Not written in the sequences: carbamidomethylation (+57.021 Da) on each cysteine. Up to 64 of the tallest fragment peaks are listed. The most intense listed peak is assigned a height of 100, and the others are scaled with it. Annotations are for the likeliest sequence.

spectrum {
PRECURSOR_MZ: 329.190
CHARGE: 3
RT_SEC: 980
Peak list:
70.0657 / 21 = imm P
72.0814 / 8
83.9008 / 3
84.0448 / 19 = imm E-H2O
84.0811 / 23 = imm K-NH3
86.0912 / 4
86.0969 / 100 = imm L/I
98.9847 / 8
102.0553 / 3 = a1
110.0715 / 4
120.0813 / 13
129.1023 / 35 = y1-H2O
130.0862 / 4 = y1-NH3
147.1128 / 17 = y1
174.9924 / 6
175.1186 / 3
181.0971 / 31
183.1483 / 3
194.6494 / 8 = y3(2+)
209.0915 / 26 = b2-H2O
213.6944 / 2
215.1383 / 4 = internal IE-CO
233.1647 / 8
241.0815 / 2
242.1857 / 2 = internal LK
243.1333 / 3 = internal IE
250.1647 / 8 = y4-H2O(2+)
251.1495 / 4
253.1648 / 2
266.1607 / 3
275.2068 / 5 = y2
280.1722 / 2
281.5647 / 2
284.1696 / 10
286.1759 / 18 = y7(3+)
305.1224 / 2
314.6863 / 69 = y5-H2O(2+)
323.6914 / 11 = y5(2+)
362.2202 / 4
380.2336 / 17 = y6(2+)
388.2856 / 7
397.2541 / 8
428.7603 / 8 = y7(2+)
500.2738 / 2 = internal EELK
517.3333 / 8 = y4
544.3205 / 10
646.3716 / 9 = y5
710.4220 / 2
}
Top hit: EPIEELKK
Chance of being right: 99%
PTMs: none | Formula: C44H76N10O15 | Monoisotopic mass: 984.5492 Da | Bonds covered: 7 of 7 | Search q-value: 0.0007 | Protein's organism: Psylliodes chrysocephalus | Neutral mass: 984.548 Da | Order not shown by the fragments: none

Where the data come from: organism=Psylliodes chrysocephalus. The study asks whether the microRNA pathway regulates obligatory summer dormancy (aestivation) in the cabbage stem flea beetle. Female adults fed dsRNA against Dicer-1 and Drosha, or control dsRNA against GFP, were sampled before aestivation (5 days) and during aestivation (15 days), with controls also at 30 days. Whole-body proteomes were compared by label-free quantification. Recorded for this sample: material: whole body, adult females (pool of 4). The digestion used trypsin. Setup: Q Exactive, HCD.